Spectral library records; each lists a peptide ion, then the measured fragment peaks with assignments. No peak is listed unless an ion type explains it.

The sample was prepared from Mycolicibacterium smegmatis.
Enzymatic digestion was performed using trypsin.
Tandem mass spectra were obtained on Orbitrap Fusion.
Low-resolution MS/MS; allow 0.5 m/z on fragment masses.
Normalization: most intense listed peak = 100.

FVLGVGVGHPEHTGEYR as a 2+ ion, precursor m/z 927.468
175.13/15 y1
219.19/37 a2
247.15/34 b2
338.18/25 y2
360.17/6 b3
389.28/8 a4
417.25/17 b4
488.31/10 a5
507.28/10 y4-NH3
524.32/9 y4
545.35/6 a6
563.19/7 y9++
573.36/12 b6
592.12/17 y10++
625.35/11 y5
644.51/6 a7
670.00/18 y12++
711.46/6 b8-H2O
719.36/9 y13++
729.50/5 b8
747.84/19 y14++
762.39/20 y6
795.55/7 y15-H2O++
804.50/38 y15++
838.54/13 a9
853.91/6 y16++
866.54/18 b9
918.59/16 precursor-H2O++
971.54/6 y8-NH3
988.48/100 y8
989.46/31 y8 M+1
1125.55/17 y9
1182.62/39 y10
1183.58/15 y10 M+1
1281.67/5 y11
1338.62/38 y12
1339.62/9 y12 M+1
Match probability: 0.99

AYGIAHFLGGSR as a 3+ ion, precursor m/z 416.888
120.23/100 Imm-F
136.07/92 Imm-Y
175.10/21 y1
207.10/29 a2
217.11/82 b2-H2O
422.64/13 y8++
489.22/24 y5
589.41/33 y11++
636.30/38 y6
Match probability: 0.99

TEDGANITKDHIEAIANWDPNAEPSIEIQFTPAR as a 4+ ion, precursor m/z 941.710
159.06/26 Imm-W
175.13/37 y1
231.13/26 b2
427.19/25 y4-NH3
444.23/33 y4
629.93/24 y11++
719.36/23 y6
748.36/53 b14++
793.32/24 b22+++
832.41/29 y7
840.46/43 b16++
961.53/41 y8
1039.00/23 b19-H2O++
1048.21/87 b19++
1074.54/41 y9
1087.71/39 b20-H2O++
1161.73/22 y10
1182.57/23 b11
1258.72/100 y11
1259.79/57 y11 M+1
Match probability: 0.99

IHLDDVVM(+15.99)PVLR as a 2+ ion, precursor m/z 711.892
157.11/14 y1-H2O
175.16/28 y1
223.21/24 a2
251.20/100 b2
364.22/22 b3
484.29/16 y4
655.59/24 y11++
693.48/13 b6
730.43/40 y6
731.34/11 y6 M+1
829.62/10 y7
1059.57/22 y9
1172.68/34 y10
1173.62/13 y10 M+1
Match probability: 0.99

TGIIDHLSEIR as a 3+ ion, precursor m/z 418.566
141.10/9 b2-H2O
157.17/13 y1-H2O
159.04/29 b2
175.17/57 y1
272.19/13 b3
288.21/57 y2
366.18/41 y9+++
377.79/54 y6++
435.34/23 y7++
504.30/100 y4
505.38/20 y4 M+1
617.39/60 y5
618.35/27 y5 M+1
754.47/48 y6
755.43/25 y6 M+1
869.40/33 y7
870.23/21 y7 M+1
Match probability: 0.99